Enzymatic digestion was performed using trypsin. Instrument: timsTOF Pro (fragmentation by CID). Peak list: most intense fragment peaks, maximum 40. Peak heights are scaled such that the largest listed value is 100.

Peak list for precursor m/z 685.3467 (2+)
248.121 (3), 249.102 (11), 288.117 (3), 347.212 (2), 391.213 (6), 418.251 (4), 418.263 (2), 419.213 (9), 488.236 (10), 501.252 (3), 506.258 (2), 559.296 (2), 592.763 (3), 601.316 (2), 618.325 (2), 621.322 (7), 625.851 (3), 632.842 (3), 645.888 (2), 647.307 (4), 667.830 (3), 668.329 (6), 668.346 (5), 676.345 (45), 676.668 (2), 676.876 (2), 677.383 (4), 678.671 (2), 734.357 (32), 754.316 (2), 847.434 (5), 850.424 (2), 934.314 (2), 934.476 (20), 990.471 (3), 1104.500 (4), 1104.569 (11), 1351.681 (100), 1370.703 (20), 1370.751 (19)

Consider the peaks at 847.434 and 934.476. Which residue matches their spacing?
The difference is 87.042, which corresponds to serine (S), residue mass 87.032.

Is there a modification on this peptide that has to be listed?
No modification to report.

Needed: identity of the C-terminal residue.
That is arginine (R).

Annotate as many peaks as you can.
y3 at 347.212, y4 at 418.251, y6 at 647.307, y7 at 734.357, y8 at 847.434, y9 at 934.476, y11 at 1104.569, y12^2 at 621.322, b8^2 at 419.213, b2-H2O at 248.121, b2-NH3 at 249.102, b6-H2O at 618.325, prec-H2O^2 at 676.345

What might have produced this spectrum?
QHGISISNDAATR (confidence 99%)

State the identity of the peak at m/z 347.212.
The annotation at m/z 347.212 is y3, which stands for the last 3 residues (ATR), charge 1+.

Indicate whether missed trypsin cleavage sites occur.
Missed cleavages: none.

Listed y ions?
y3, y4, y6, y7, y8, y9, y11 and y12.

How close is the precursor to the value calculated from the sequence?
Calc. m/z 685.3446, error +3.1 ppm.